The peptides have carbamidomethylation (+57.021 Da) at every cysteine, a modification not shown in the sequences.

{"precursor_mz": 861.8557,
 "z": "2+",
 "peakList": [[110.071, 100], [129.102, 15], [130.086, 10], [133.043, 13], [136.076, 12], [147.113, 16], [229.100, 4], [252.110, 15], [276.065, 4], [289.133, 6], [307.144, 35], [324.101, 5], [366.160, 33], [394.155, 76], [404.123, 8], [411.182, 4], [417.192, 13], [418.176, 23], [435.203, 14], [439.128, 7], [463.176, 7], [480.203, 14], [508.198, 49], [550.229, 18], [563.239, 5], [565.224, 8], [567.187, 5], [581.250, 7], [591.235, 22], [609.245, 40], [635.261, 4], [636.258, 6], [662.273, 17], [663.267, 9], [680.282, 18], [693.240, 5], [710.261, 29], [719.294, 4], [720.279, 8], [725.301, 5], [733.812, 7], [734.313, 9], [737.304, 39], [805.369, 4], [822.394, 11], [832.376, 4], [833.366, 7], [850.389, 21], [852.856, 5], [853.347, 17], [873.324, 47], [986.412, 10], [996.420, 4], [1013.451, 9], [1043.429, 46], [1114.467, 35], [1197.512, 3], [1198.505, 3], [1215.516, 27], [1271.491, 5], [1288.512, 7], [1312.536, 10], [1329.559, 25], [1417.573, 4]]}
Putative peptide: not identified
Observed mass: 1721.697 Da

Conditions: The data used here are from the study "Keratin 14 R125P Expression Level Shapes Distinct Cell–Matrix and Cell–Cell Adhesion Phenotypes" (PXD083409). Organism(s): Homo sapiens. Recorded for this sample: material: integrin adhesion complexes from keratinocytes; time: 72 h culture; extract: DTBP-crosslinked integrin adhesion complex isolation, in-gel trypsin digestion. Digestion enzyme: trypsin. Acquisition instrument: Q Exactive HF.